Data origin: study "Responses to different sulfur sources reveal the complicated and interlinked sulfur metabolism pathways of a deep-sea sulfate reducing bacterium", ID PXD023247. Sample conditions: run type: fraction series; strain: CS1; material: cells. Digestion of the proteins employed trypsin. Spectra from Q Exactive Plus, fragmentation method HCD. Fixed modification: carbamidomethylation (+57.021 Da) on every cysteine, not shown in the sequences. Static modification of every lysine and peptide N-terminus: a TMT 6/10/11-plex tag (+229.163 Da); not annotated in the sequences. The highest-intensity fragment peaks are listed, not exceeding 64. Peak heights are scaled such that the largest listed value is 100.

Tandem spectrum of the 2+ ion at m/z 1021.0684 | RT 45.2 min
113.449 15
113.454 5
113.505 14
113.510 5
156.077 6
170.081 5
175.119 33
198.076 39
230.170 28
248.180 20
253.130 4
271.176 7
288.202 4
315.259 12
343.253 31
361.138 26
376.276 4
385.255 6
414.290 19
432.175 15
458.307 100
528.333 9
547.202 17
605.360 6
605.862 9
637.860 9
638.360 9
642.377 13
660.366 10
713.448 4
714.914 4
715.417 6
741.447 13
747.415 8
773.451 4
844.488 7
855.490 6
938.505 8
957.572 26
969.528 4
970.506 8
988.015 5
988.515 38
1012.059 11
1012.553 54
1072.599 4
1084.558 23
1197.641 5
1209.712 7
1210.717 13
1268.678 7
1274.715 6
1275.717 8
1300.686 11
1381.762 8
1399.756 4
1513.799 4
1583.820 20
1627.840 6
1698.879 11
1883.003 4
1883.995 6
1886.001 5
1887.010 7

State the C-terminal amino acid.
Arginine (R).

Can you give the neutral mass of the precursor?
2040.122 Da = 2 × (m/z − 1.00728).

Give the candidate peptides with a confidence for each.
  LANNVNNDLAISDGILR 99%

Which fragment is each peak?
y1 175.119, intact tag 230.170, y2-17 271.176, y2 288.202, a1 315.259, b1 343.253, b2 414.290, y4 458.307, b3 528.333, b4 642.377, y6 660.366, a5 713.448, b5 741.447, y7 773.451, y8 844.488, b6 855.490, y9 957.572, b7 969.528, parent-18^2 1012.059, parent-17^2 1012.553, y10 1072.599, b8 1084.558, b9 1197.641, b10 1268.678, y12 1300.686, b11 1381.762, y13 1399.756, y14 1513.799, b13 1583.820, y15 1627.840, y16 1698.879

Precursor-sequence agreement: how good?
Calculated m/z: 1021.0656; error: +2.7 ppm.

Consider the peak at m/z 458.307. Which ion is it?
Identity of m/z 458.307: y4 - the last 4 residues (GILR), charge 1+.

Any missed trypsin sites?
Missed sites: 0.

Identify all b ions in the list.
b1, b2, b3, b4, b5, b6, b7, b8, b9, b10, b11 and b13.